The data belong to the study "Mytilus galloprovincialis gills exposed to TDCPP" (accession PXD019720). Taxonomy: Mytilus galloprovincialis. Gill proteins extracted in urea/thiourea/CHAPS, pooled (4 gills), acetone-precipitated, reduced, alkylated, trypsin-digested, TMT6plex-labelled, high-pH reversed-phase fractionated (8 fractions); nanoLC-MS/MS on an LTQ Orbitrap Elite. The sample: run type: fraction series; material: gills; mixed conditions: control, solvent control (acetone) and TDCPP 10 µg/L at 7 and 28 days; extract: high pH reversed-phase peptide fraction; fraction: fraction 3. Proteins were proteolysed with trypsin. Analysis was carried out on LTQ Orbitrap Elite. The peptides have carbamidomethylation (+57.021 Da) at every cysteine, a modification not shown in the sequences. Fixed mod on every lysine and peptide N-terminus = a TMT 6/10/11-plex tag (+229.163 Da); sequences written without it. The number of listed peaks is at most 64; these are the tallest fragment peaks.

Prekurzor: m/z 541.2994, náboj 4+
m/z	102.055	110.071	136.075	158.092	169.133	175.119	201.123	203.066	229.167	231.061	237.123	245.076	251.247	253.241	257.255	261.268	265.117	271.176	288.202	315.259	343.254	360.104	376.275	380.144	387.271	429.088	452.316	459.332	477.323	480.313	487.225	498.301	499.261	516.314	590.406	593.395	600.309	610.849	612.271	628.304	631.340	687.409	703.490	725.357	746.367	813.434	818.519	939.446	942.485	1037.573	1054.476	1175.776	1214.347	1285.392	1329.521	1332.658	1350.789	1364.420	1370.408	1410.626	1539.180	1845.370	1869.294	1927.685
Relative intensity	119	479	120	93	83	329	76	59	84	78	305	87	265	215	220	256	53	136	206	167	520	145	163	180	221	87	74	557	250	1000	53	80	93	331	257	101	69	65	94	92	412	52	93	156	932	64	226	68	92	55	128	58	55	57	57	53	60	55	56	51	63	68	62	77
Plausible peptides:
#1 IHIINRDEPVDDEVLR (0.99)
Mods: only the fixed ones
Formula: C91[13C]4H157N26[15N]O30
Theoretical neutral mass: 2161.1694 Da
Matched intensity: 53%
Bonds covered: 10 of 15
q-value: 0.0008
Protein match: PLAT domain-containing protein (MGAL_10B034120, A0A8B6ER29)
Location: 317-332
Measured neutral mass: 2161.168 Da
Annotated peaks: 102.055 immonium E | 110.071 immonium H | 158.092 y(1)-NH3 | 175.119 y(1) | 203.066 internal DD-CO | 231.061 internal DD | 245.076 internal DE | 271.176 y(2)-NH3 | 288.202 y(2) | 315.259 a(1) | 343.254 b(1) | 360.104 internal DDE | 387.271 y(3) | 452.316 a(2) | 480.313 b(2) | 498.301 y(4)-H2O | 499.261 internal INRD | 516.314 y(4) | 593.395 b(3) | 610.849 b(8)++ | 631.340 y(5) | 746.367 y(6) | 942.485 y(8)